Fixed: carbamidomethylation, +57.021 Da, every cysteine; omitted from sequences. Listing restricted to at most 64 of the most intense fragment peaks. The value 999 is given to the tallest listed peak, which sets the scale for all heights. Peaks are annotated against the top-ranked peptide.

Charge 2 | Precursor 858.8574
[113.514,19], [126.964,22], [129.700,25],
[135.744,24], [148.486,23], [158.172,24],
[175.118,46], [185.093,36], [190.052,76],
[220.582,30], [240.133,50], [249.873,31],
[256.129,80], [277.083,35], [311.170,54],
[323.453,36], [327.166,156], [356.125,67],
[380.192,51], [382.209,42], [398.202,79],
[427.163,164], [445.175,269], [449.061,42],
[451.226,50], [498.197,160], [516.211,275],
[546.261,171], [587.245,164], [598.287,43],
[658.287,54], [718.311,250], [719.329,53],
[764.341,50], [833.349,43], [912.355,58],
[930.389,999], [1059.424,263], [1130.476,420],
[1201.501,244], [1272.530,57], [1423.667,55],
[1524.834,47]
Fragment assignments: {"930.389": "y8", "1130.476": "y10", "516.211": "b5", "445.175": "b4", "1059.424": "y9", "718.311": "y6", "1201.501": "y11", "546.261": "y4", "587.245": "b6", "427.163": "b4-H2O", "498.197": "b5-H2O", "327.166": "internal-SPAA", "256.129": "internal-SPA", "190.052": "b1", "356.125": "b3-H2O", "1272.530": "y12", "658.287": "b7", "311.170": "internal-PAAA", "764.341": "y15++", "240.133": "internal-PAA", "175.118": "y1", "833.349": "y7", "382.209": "internal-PAAAA", "185.093": "internal-SP", "277.083": "b2"}
Possible identities:
1) [+42.0106]-M[+15.9949]SPAAAAEPDGDQQDR	99%
Mods: acetylation on the N-terminus and oxidation on M1; Formula: C67H105N21O30S; Precursor error: -3.2 ppm; Bond coverage: 11 of 15; Order taken from the database: P3-A4, G11-D12, Q13-D15

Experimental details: Biological source: Homo sapiens. The digest was prepared with trypsin. These are HCD spectra.